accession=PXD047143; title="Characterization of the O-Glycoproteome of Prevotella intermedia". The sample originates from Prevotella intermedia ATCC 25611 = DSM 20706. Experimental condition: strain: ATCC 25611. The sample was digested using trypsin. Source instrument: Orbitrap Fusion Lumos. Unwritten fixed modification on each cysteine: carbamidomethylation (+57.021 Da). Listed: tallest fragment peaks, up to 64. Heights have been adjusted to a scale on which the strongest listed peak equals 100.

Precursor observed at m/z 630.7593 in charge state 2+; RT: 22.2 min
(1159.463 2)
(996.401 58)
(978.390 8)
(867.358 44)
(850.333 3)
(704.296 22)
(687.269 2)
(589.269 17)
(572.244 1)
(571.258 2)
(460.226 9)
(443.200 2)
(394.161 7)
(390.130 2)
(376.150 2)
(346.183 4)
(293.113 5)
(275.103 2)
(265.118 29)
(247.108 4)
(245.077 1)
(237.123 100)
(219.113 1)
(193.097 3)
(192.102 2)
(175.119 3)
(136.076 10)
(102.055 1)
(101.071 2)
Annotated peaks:
- 102.055: imm E
- 136.076: imm Y
- 175.119: y1
- 237.123: a2
- 245.077: int DE
- 247.108: b2-18
- 265.118: b2
- 275.103: int YE-18
- 293.113: int YE
- 346.183: y3
- 376.150: b3-18
- 394.161: b3
- 443.200: y4-17
- 460.226: y4
- 571.258: y5-18
- 572.244: y5-17
- 589.269: y5
- 687.269: y6-17
- 704.296: y6
- 850.333: y7-17
- 867.358: y7
- 978.390: y8-18
- 996.401: y8
- 1159.463: y9
Proposed sequence: TYEYDENGNR (0.99)
Modifications: none
Molecular formula: C52H73N15O22
Bond coverage: 8 of 9
Observed mass: 1259.504 Da